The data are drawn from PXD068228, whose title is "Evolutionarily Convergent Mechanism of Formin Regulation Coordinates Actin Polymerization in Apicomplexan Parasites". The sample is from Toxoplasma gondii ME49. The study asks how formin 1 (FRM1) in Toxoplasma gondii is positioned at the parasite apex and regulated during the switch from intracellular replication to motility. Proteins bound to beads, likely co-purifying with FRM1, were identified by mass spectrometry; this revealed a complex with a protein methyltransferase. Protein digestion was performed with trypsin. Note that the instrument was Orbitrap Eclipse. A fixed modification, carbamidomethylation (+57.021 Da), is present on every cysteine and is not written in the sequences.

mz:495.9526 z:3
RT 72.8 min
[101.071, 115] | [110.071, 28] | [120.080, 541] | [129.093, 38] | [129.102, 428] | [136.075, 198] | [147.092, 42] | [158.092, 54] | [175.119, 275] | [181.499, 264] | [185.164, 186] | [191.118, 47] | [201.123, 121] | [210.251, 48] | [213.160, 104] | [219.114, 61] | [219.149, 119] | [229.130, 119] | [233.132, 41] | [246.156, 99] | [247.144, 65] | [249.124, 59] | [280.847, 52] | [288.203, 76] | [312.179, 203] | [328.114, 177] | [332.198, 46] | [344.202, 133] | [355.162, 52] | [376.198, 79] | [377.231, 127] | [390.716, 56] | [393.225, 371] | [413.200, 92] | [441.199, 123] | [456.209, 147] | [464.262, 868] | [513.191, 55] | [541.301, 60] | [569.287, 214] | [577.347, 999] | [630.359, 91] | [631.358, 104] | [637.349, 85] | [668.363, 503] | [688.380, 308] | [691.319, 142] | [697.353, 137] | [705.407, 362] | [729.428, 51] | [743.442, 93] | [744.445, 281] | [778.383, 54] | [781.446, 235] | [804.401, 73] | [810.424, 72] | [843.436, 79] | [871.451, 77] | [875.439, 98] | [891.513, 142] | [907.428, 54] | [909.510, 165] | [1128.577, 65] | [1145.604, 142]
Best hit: VLKPDDIQLAFAR
Conf.: almost certain
Modifications: none
Elemental formula: C68H112N18O19
Monoisotopic mass: 1484.8351 Da
Matched intensity: 60%
Bond coverage: 9 of 12
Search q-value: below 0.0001
Precursor neutral mass: 1484.836 Da
Order not fixed by the main ion series: V1-L2, P4-D6
Explained peaks:
y5	577.347
y4	464.262
imm. F	120.080
b6	668.363
y3	393.225
y6	705.407
y6-NH3	688.380
y1	175.119
b7	781.446
a2	185.164
int(PDD)	328.114
b8	909.510
int(KPDD)	456.209
y10	1145.604
int(PDDI)	441.199
y2-NH3	229.130
imm. Q	101.071
b2	213.160
y2	246.156
y11++	637.349
y3-NH3	376.198
y10-NH3	1128.577
int(AF)	219.114
y1-NH3	158.092
int(AF-CO)	191.118
int(LAF)	332.198